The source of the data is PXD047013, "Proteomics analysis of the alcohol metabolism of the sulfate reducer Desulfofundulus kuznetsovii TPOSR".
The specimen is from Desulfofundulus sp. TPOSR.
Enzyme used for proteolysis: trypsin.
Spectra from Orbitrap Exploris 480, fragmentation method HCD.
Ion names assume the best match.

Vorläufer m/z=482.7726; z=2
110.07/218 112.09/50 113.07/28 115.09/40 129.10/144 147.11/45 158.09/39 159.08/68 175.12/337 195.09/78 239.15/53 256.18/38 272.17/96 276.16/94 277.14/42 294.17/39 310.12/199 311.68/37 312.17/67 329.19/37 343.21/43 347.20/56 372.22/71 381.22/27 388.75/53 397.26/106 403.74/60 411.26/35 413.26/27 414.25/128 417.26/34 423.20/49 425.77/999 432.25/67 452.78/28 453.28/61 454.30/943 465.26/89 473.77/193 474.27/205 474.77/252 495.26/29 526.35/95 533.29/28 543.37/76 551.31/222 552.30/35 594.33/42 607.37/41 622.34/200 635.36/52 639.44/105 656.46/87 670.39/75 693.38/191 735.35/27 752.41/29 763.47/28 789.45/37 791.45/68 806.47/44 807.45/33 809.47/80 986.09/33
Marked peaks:
ion	m/z
y1	175.12
y3	343.21
y4	414.25
y5	551.31
y5^2	276.16
y6^2	311.68
y7^2	347.20
y8	806.47
y8^2	403.74
y9^2	432.25
b2	159.08
b3	272.17
b7	622.34
b8	693.38
y1-NH3	158.09
y8-NH3	789.45
b6-H2O	533.29
prec-H2O^2	473.77
imm(H)	110.07
imm(R-NH3)	112.09
Top hit: TGLAAHAAPR (confidence 0.99)
Mods: none
Elemental formula: C41H69N15O12
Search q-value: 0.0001
Observed mass: 963.531 Da
Order not shown by the fragments: none